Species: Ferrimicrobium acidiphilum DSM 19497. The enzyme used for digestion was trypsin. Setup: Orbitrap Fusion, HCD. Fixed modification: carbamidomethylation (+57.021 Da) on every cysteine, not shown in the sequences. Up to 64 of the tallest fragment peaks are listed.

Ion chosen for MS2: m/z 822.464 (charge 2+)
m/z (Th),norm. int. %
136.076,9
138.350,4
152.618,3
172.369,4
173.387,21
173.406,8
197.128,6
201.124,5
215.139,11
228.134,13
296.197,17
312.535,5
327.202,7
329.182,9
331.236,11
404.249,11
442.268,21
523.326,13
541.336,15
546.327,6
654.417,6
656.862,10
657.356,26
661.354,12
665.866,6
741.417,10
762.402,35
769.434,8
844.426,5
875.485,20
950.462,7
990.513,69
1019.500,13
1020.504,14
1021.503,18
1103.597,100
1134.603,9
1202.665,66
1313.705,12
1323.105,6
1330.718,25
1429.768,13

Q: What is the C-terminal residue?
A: Residue: lysine (K).

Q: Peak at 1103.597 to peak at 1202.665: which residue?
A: Between the peaks lies a gap of 99.068, matching valine (V), for which the residue mass is 99.068.

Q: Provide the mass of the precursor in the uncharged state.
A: In daltons, 1642.913, from (m/z − 1.00728) × 2.

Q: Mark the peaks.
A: y3 +AIK 331.236, y5 +SQ 546.327, y6 +D 661.354, y7 +T 762.402, y8 +I 875.485, y9 +D 990.513, y10 +L 1103.597, y11 +V 1202.665, y12 +Q 1330.718, y12^2 665.866, b2 +IT 215.139, b4 +VQ 442.268, b5 +V 541.336, b6 +L 654.417, b12 1313.705, y12-18^2 656.862, y12-17^2 657.356, b2-18 197.128, b3-18 296.197, b5-18 523.326, int. TV 201.124, int. VQ 228.134, int. VQV 327.202, int. TVQ 329.182

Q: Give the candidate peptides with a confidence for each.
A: ITVQVLDITDSQAIK - almost certain, 99%

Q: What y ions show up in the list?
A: y3, y5, y6, y7, y8, y9, y10, y11 and y12.